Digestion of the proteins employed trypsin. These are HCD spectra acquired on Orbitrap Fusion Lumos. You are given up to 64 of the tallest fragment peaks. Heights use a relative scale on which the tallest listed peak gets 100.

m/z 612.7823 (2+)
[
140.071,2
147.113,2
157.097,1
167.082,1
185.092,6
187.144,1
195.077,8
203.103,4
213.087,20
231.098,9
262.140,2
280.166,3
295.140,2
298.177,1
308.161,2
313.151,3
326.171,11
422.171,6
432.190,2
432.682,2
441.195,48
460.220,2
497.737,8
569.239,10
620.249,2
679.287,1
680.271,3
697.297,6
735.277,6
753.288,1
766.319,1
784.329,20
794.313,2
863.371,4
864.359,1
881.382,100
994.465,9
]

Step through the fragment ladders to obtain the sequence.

Precursor (2+) at m/z 612.7823: neutral mass 1223.550 Da.

y ladder as read from the C-terminus, with water plus a proton (19.018) as the base:
y1 147.113: +128.095 = K
y2 262.140: +115.027 = D
y3 422.171: +160.031 = C(+57.02)
y4 569.239: +147.068 = F
y5 697.297: +128.058 = Q
y6 784.329: +87.032 = S
y7 881.382: +97.053 = P
y8 994.465: +113.083 = L/I
What remains between the final y ion and the whole peptide (MH+)? 230.09 = maybe E + T, or M + V; order not shown

The steps fix {230.09}LPSQFC[Carbamidomethyl]DK, where a mass stands for residues that they leave open. Read L as L or I.

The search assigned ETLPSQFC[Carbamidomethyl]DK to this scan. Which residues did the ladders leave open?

230.09 = ET (calculated 230.090)
The peptide's calculated mass is 1223.549 Da.

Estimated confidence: confident, 99%
Fragment assignments: y1 = 147.113, internal PS-CO = 157.097, internal PS-H2O = 167.082, internal PS = 185.092, a2 = 203.103, b2-H2O = 213.087, b2 = 231.098, y2 = 262.140, internal LPS-H2O = 280.166, internal PSQ-H2O = 295.140, internal LPS = 298.177, internal PSQ = 313.151, b3-H2O = 326.171, y3 = 422.171, y7-H2O++ = 432.190, y7-NH3++ = 432.682, y7++ = 441.195, internal PSQF = 460.220, y8++ = 497.737, y4 = 569.239, internal PSQFC[Carbamidomethyl] = 620.249, y5-H2O = 679.287, y5-NH3 = 680.271, y5 = 697.297, internal PSQFC[Carbamidomethyl]D = 735.277, y6-H2O = 766.319, y6 = 784.329, y7-H2O = 863.371, y7-NH3 = 864.359, y7 = 881.382, y8 = 994.465